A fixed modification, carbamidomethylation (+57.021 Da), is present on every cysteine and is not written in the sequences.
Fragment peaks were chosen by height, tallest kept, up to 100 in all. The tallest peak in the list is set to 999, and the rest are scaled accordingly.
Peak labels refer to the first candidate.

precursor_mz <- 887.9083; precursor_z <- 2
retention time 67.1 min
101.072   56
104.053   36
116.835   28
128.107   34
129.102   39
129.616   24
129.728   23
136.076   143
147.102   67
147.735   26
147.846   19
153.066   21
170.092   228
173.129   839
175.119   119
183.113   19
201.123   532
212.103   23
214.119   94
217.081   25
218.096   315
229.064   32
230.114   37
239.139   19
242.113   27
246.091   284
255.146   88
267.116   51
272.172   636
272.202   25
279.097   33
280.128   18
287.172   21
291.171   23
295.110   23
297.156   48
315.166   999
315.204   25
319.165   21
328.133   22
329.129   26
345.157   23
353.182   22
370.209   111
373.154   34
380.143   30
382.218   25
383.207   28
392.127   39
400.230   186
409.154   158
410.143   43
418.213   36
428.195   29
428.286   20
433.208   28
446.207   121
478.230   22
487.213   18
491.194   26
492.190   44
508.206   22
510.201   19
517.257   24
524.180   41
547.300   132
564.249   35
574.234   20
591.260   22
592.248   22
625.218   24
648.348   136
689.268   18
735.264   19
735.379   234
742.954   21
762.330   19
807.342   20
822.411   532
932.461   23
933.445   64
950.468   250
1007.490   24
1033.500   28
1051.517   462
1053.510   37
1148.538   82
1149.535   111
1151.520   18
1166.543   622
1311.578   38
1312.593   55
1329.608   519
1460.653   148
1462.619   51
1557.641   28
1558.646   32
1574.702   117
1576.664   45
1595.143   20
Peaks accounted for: 175.12 = y1, 272.17 = y2, 400.23 = y3, 547.30 = y4, 648.35 = y5, 735.38 = y6, 822.41 = y7, 950.47 = y8, 1051.52 = y9, 1166.54 = y10, 1329.61 = y11, 1460.65 = y12, 1574.70 = y13, 201.12 = b2, 315.17 = b3, 446.21 = b4, 255.15 = y2-NH3, 382.22 = y3-H2O, 383.21 = y3-NH3, 932.46 = y8-H2O, 933.45 = y8-NH3, 1033.50 = y9-H2O, 517.26 = y9-H2O 2+, 1148.54 = y10-H2O, 183.11 = b2-H2O, 297.16 = b3-H2O, 428.20 = b4-H2O, 591.26 = b5-H2O, 592.25 = b5-NH3, 807.34 = b7-H2O, 173.13 = a2, 287.17 = a3, 418.21 = a4, 212.10 = internal TQ-H2O, 214.12 = internal VN, 217.08 = internal DT, 218.10 = internal NM-CO, 230.11 = internal TQ, 246.09 = internal NM, 267.12 = internal MY-CO, 279.10 = internal YD, 295.11 = internal MY, 345.16 = internal VNM, 380.14 = internal YDT, 409.15 = internal NMY, 508.21 = internal YDTQ, 524.18 = internal NMYD, 101.07 = imm. Q, 104.05 = imm. M, 136.08 = imm. Y, 1149.54 = y10-H2O isotope
Candidate peptides:
#1 TVNMYDTQSSTFQPR: near certain
Formula: C75H115N21O27S; Monoisotopic mass: 1773.7992 Da; Error: +1.6 ppm; Explained intensity: 84%; Species: Chlamydomonas reinhardtii; Observed mass: 1773.802 Da; Stretches of unproven order: T1-V2

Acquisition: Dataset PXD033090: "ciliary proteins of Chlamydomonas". Sample: Chlamydomonas reinhardtii. Cilia isolated by pH shock deciliation and sucrose gradient; RIPA lysis, acetone precipitation, reduction/alkylation, trypsin digestion in SDC; nano-LC C18 (EASY-nLC1200) on Q Exactive HF-X, DDA top 20 HCD; label-free quantification. Conditions of this sample: strain: 21gr (CC-1690, mt+); genotype: wild type; material: cilia. Cleavage enzyme: trypsin. Which fragmentation method? HCD.